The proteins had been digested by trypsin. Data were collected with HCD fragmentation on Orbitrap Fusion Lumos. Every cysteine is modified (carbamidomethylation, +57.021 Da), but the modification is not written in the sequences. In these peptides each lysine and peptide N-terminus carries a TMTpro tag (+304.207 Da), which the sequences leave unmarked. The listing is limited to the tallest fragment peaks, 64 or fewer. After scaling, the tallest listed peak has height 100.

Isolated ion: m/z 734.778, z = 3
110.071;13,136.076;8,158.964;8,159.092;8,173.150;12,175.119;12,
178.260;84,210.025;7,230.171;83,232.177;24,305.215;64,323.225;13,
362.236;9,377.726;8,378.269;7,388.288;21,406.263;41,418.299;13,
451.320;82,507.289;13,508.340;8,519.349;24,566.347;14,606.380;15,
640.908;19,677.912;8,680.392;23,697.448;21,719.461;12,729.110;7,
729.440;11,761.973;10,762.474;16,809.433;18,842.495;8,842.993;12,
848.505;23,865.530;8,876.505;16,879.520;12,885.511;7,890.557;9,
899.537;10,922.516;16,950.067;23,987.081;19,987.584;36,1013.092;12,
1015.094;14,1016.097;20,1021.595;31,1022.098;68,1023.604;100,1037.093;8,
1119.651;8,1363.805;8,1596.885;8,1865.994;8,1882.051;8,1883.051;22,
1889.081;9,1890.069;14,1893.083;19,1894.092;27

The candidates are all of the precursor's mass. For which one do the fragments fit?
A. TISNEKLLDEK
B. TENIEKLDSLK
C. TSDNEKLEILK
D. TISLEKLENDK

Selected: D, TISLEKLENDK.

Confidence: 0.99
Marked peaks: 305.215 whole tag, 378.269 a1, 406.263 b1, 451.320 y1, 519.349 b2, 566.347 y2, 606.380 b3, 640.908 b6(2+), 677.912 y6(2+), 680.392 y3, 697.448 b7(2+), 719.461 b4, 729.110 parent-17(3+), 729.440 parent-17(3+) 13C, 761.973 b8(2+), 762.474 int SLEK, 809.433 y4, 842.495 y9(2+), 842.993 y9(2+) 13C, 848.505 b5, 876.505 b10(2+), 922.516 y5